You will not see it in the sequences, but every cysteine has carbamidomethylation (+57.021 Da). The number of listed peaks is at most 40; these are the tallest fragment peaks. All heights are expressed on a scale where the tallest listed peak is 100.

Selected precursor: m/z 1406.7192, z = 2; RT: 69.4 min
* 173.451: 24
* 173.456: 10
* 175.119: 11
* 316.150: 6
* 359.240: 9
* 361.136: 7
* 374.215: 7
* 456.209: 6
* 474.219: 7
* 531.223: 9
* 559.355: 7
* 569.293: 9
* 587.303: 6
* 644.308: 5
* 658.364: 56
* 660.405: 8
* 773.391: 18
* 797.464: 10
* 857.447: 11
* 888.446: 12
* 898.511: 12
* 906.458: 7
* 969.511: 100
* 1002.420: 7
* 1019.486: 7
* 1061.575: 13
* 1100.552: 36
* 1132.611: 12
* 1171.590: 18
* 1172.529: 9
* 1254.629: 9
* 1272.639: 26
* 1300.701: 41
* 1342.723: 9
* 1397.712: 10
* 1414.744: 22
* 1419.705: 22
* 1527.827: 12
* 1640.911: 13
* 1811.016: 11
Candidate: IQECLGDADGIIINPAAYTHTSIAIR
Chance of being right: 99%
Formula: C122H198N34O40S | Monoisotopic mass: 2811.4225 Da | Bond coverage: 15 of 25 | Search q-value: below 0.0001 | Observed mass: 2811.424 Da | Order not fixed by the main ion series: I1-C4, G6-D9, G10-I11, P15-A16, S22-I23, A24-I25
Explained peaks: 1300.701 -> y12 | 1414.744 -> y13 | 1061.575 -> y9 | 1640.911 -> y15 | 1527.827 -> y14 | 1132.611 -> y10 | 898.511 -> y8 | 175.119 -> y1 | 1811.016 -> y17 | 1397.712 -> parent-H2O^2+ | 797.464 -> y7 | 1172.529 -> b11 | 359.240 -> y3 | 531.223 -> b4 | 660.405 -> y6 | 559.355 -> y5 | 1002.420 -> b9 | 644.308 -> b5

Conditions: The study covers Sulfurospirillum multivorans and Sulfurospirillum cavolei NBRC 109482. Recorded for this sample: material: cells; extract: crude extract, short SDS gel cleanup. enzyme=trypsin. Instrument: Orbitrap Fusion (fragmentation by HCD).